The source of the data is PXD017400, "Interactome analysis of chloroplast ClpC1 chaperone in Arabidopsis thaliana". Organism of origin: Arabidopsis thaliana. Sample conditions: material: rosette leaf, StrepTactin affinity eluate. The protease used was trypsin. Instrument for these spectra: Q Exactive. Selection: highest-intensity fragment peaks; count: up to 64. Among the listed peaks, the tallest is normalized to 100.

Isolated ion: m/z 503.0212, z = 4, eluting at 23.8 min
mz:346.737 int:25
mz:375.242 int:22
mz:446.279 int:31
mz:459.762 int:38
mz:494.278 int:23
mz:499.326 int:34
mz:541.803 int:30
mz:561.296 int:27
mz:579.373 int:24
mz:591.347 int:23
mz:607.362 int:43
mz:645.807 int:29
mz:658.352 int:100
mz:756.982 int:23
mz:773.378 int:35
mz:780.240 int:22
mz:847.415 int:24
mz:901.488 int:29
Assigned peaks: y3 = 375.242 | y4 = 446.279 | b4 = 494.278 | y5 = 561.296 | a5 = 579.373 | b5 = 607.362 | y6 = 658.352 | y7 = 773.378 | y8 = 901.488
Rank 1: HRVTILEC(cam)VKDPDASIR
Est. probability: 99%
Other candidates: none in contention
Calculated monoisotopic mass: 2008.0524 Da; Precursor mass error: +1.6 ppm; Intensity explained: 58%; Backbone bonds with an ion: 8 of 16; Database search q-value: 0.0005; Observed mass: 2008.056 Da; Order taken from the database: H1-T4, L6-V9, S15-R17